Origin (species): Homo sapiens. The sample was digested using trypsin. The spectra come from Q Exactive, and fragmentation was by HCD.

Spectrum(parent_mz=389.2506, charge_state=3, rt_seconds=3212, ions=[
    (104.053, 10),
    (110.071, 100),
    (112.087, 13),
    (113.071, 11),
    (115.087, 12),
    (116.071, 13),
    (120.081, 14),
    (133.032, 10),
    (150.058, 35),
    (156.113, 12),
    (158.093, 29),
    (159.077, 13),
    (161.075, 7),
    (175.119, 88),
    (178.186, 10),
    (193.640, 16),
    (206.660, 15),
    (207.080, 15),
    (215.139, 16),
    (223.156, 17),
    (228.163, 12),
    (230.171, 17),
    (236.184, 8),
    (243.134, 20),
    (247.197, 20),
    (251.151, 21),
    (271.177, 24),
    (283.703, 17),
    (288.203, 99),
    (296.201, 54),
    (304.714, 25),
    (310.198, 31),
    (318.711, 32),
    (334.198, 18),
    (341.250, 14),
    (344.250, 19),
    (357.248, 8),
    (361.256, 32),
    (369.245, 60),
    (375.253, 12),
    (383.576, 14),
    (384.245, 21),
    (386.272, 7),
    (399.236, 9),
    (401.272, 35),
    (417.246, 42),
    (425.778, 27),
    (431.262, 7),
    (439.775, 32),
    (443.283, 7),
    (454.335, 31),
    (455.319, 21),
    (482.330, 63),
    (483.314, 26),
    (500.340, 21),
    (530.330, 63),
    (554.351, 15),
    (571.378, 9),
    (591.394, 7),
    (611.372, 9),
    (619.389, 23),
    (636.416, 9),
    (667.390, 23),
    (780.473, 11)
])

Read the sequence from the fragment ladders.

Given a precursor m/z of 389.2506 and a charge of 3+, the neutral mass equals 1164.730 Da.

y series, C-terminal end first, starting from the mass of water plus a proton (19.018):
y1 175.119: +156.101 = R
y2 288.203: +113.084 = L/I
y3 417.246: +129.043 = E
y4 530.330: +113.084 = L/I
y5 667.390: +137.060 = H
y6 780.473: +113.083 = L/I
The last y ion falls 385.26 short of MH+, which corresponds to R with the terminal +229.16

In the b series, reading runs from the N-terminus and begins at a proton (1.007):
b1 386.272: +385.265 = R with the terminal +229.16
b3 636.416: +250.144 = maybe H + L/I; order not shown

The matching sequence is [TMT6plex]-RIHLELR, which has a calculated mass of 1164.729 Da. These steps cannot tell L from I.

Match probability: 99%
Ion assignments:
110.071,imm H
112.087,imm R-17
158.093,y1-17
175.119,y1
193.640,b1(2+)
215.139,int LE-28
223.156,int IH-28
230.171,intact tag
243.134,int LE
251.151,int IH
271.177,y2-17
288.203,y2
310.198,b3-17(2+)
318.711,b3(2+)
334.198,y5(2+)
375.253,b4(2+)
383.576,p-17(3+)
386.272,b1
399.236,y3-18
417.246,y3
431.262,b5-17(2+)
439.775,b5(2+)
482.330,b2-17
530.330,y4
619.389,b3-17
636.416,b3
667.390,y5
780.473,y6